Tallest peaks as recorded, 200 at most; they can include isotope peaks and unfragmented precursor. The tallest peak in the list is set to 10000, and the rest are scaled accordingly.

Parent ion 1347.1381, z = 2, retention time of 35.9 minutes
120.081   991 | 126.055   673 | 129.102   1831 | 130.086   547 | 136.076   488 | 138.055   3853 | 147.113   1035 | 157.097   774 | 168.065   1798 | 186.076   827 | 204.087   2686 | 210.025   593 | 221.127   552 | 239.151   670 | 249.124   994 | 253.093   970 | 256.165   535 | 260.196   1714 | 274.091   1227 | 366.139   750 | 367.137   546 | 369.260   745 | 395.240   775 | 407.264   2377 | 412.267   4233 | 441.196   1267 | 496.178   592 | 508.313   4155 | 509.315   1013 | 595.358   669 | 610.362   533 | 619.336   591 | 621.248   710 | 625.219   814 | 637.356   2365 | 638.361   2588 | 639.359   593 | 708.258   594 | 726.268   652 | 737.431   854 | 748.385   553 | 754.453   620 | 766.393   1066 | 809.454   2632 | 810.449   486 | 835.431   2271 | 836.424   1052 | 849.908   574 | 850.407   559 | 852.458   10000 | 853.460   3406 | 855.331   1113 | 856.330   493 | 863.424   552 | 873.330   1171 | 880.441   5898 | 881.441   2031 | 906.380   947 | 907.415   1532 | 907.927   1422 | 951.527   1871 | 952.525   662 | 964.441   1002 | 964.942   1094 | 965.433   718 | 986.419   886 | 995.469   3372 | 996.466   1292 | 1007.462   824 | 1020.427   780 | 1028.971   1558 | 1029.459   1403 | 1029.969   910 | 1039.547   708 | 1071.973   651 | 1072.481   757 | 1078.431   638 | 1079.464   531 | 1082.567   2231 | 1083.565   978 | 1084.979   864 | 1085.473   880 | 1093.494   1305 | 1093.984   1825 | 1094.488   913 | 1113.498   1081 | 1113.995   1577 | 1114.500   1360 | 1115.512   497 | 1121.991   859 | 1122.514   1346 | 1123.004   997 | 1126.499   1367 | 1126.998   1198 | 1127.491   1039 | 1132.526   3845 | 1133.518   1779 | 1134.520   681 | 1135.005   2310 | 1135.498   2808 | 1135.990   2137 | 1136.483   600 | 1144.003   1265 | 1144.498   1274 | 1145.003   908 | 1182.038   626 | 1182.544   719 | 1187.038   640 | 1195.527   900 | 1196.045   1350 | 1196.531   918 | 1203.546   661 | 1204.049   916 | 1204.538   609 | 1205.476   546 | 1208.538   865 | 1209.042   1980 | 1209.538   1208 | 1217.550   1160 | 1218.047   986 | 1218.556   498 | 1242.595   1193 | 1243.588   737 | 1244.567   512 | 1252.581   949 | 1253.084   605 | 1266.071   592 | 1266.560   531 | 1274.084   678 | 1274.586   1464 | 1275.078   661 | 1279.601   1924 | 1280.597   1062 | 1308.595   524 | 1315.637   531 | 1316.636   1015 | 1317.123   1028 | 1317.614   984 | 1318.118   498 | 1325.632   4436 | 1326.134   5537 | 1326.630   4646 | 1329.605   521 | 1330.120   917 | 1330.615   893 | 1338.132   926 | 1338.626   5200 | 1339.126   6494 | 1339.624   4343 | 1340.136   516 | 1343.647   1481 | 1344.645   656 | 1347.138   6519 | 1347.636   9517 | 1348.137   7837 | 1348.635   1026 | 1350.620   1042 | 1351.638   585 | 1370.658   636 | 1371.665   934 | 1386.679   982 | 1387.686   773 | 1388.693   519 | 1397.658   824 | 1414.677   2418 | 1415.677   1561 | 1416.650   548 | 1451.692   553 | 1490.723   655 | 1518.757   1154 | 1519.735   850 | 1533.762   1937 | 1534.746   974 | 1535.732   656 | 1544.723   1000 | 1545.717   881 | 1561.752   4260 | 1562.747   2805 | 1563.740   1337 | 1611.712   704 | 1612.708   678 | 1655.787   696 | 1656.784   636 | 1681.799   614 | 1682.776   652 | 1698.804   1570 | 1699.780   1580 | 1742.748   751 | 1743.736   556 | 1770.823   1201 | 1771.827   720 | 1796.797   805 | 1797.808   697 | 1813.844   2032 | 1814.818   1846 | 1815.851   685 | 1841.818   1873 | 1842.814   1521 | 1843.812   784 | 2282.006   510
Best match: [Carbamyl]-LVRPEVDVMC[Carbamidomethyl]TAFHDNEETFLK
Match probability: 0.80
Observed mass: 2692.262 Da
Peak identities: 120.081: immonium F | 129.102: a1 | 130.086: y1-NH3 | 147.113: y1 | 157.097: b1 | 221.127: internal-TF-CO | 249.124: internal-TF | 253.093: internal-HD | 256.165: b2 | 260.196: y2 | 367.137: internal-HDN | 395.240: b3-NH3 | 407.264: y3 | 412.267: b3 | 441.196: internal-PEVD | 496.178: internal-HDNE | 508.313: y4 | 509.315: y4 M+1 | 610.362: a5 | 637.356: y5 | 638.361: b5 | 639.359: b5 M+1 | 737.431: b6 | 748.385: y6-H2O | 766.393: y6 | 835.431: b7-NH3 | 849.908: b14++ | 850.407: b14++ M+1 | 852.458: b7 | 853.460: b7 M+1 | 863.424: y7-NH3 | 880.441: y7 | 881.441: y7 M+1 | 907.415: b15++ | 951.527: b8 | 952.525: b8 M+1 | 964.441: b16++ | 964.942: b16++ M+1 | 995.469: y8 | 996.466: y8 M+1 | 1028.971: b17++ | 1082.567: b9 | 1083.565: b9 M+1 | 1084.979: b18-NH3++ | 1085.473: b18-NH3++ M+1 | 1093.494: b18++ | 1132.526: y9 | 1135.005: b19-H2O++ | 1135.498: b19-H2O++ M+1 | 1135.990: b19-H2O++ M+2 | 1136.483: b19-H2O++ M+3 | 1144.003: b19++ | 1144.498: b19++ M+1 | 1145.003: b19++ M+2 | 1208.538: b20-H2O++ | 1209.042: b20-NH3++ | 1209.538: b20-NH3++ M+1 | 1217.550: b20++ | 1218.047: b20++ M+1 | 1218.556: b20++ M+2 | 1242.595: b10 | 1243.588: b10 M+1 | 1274.084: b21++ | 1274.586: b21++ M+1 | 1275.078: b21++ M+2 | 1279.601: y10 | 1280.597: y10 M+1 | 1325.632: b11-H2O | 1326.630: b11-H2O M+1 | 1338.132: precursor-H2O++ | 1338.626: precursor-NH3++ | 1339.126: precursor-NH3++ M+1 | 1339.624: precursor-NH3++ M+2 | 1340.136: precursor-NH3++ M+3 | 1343.647: b11 | 1344.645: b11 M+1 | 1347.138: precursor++ | 1347.636: precursor++ M+1 | 1348.137: precursor++ M+2 | 1348.635: precursor++ M+3 | 1350.620: y11 | 1386.679: a12 | 1387.686: a12 M+1 | 1388.693: a12 M+2 | 1397.658: b12-NH3 | 1414.677: b12 | 1415.677: b12 M+1 | 1451.692: y12 | 1533.762: a13 | 1544.723: b13-NH3 | 1545.717: b13-NH3 M+1 | 1561.752: b13 | 1562.747: b13 M+1 | 1563.740: b13 M+2 | 1611.712: y13 | 1612.708: y13 M+1 | 1681.799: b14-NH3 | 1698.804: b14 | 1742.748: y14 | 1796.797: b15-NH3 | 1797.808: b15-NH3 M+1 | 1813.844: b15 | 1841.818: y15 | 1842.814: y15 M+1 | 1843.812: y15 M+2 | 2282.006: y19

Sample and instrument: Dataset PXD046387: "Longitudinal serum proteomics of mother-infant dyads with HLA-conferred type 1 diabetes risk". Origin (species): Homo sapiens. The sample: material: serum; clinical group: HLA-conferred type 1 diabetes risk; time: time of delivery. Digestion protease: trypsin. Precursors were fragmented using HCD; instrument: Q Exactive HF.